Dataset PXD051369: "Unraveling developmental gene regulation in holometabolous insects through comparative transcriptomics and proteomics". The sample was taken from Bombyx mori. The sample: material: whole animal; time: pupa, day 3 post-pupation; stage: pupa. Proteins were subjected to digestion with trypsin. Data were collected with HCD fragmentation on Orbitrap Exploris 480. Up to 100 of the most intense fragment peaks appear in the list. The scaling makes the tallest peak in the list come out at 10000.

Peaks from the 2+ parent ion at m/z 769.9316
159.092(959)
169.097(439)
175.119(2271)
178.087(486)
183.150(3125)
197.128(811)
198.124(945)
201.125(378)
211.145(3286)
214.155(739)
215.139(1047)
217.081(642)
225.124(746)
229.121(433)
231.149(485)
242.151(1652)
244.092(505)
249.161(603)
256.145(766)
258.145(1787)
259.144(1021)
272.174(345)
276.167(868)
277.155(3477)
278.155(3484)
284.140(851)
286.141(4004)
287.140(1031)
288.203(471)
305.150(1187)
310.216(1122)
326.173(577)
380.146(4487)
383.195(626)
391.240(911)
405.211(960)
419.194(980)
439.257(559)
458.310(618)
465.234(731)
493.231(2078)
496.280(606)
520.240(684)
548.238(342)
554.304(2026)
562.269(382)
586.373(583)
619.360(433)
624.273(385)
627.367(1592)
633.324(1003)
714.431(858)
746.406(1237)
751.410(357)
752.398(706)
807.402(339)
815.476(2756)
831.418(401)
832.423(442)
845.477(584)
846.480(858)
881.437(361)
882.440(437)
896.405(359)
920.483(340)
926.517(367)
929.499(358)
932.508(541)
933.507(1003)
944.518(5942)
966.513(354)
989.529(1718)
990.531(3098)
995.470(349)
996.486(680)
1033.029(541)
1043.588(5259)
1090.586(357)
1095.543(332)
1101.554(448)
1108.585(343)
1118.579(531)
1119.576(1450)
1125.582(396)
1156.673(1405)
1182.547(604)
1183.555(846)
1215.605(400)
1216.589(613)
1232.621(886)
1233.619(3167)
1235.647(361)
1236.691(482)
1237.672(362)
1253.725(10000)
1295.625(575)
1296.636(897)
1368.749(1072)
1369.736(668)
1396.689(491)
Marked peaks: 175.12 = y1, 288.20 = y2, 458.31 = y4, 586.37 = y5, 714.43 = y6, 815.48 = y7, 944.52 = y8, 1043.59 = y9, 1156.67 = y10, 1253.73 = y11, 627.37 = y11++, 1368.75 = y12, 286.14 = b2, 383.20 = b3, 496.28 = b4, 926.52 = y8-H2O, 1236.69 = y11-NH3, 258.15 = a2, 310.22 = internal PLV, 326.17 = internal DPL, 439.26 = internal PLVE
Match: [+57.0215]-IDPLVETQQGLIR, probable
Modifications: carbamidomethylation on the N-terminus; Calculated mass: 1537.8464 Da; Error: +1.5 ppm; Matched intensity: 37%; Order taken from the database: G10-L11